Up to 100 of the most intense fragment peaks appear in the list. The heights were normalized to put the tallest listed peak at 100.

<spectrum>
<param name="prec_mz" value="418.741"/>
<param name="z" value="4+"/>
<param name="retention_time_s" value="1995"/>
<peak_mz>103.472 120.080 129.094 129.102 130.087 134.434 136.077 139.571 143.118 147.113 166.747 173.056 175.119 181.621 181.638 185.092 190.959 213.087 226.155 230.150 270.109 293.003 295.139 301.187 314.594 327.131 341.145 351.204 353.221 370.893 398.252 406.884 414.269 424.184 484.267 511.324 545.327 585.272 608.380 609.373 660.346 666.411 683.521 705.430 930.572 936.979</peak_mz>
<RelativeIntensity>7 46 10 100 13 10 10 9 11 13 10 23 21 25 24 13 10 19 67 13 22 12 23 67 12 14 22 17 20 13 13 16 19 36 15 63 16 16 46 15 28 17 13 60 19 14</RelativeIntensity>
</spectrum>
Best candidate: PDGATATKPKPPPIGPK (confidence 99%)
Theoretical neutral mass: 1670.9356 Da
Explained intensity: 61%
Bond coverage: 10 of 16
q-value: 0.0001
Observed mass: 1670.935 Da
Assigned peaks: 129.102 [y1-H2O], 130.087 [y1-NH3], 147.113 [y1], 173.056 [int DG], 185.092 [a2], 213.087 [b2], 226.155 [y2-H2O], 230.150 [int TK], 270.109 [b3], 301.187 [y3], 341.145 [b4], 353.221 [y7++], 414.269 [y4], 424.184 [b5-H2O], 484.267 [b10++], 511.324 [y5], 608.380 [y6], 666.411 [y13++], 705.430 [y7], 930.572 [y9]

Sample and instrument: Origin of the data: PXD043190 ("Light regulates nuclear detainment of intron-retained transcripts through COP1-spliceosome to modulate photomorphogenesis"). Sampled organism(s): Arabidopsis thaliana. Experimental condition: genotype: DCS1 overexpression (YFP tag); treatment: immunoprecipitation bait DCS1 (YFP tag). For digestion, trypsin was used. Note that the data were acquired on Orbitrap Fusion with HCD fragmentation.